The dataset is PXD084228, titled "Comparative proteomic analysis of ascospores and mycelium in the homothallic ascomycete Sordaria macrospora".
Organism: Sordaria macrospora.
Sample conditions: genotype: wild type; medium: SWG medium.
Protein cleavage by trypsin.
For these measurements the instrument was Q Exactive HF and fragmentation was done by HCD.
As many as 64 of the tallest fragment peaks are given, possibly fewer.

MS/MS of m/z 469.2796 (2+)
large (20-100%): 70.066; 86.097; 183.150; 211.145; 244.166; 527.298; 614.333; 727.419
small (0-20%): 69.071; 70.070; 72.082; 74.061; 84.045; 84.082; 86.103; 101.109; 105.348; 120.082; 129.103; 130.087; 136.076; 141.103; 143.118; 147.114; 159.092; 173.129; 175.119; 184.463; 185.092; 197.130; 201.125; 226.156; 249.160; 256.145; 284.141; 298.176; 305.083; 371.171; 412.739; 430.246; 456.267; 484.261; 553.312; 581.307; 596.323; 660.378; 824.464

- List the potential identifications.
  LPISPWPK (95%); IPLSPWPK (5%)

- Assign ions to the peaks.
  {"147.114": "y1", "244.166": "y2", "430.246": "y3", "527.298": "y4", "614.333": "y5", "727.419": "y6", "824.464": "y7", "412.739": "y7++", "211.145": "b2", "129.103": "y1-H2O", "130.087": "y1-NH3", "226.156": "y2-H2O", "596.323": "y5-H2O", "183.150": "a2", "173.129": "internal IS-CO", "185.092": "internal SP", "201.125": "internal IS", "256.145": "internal PW-CO", "284.141": "internal PW", "298.176": "internal PIS", "371.171": "internal SPW", "484.261": "internal ISPW", "581.307": "internal PISPW", "70.066": "Imm-P", "84.082": "Imm-K-NH3", "86.097": "Imm-L/I", "101.109": "Imm-K", "159.092": "Imm-W"}

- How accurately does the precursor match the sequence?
  +1.4 ppm, based on a calculated m/z of 469.2789.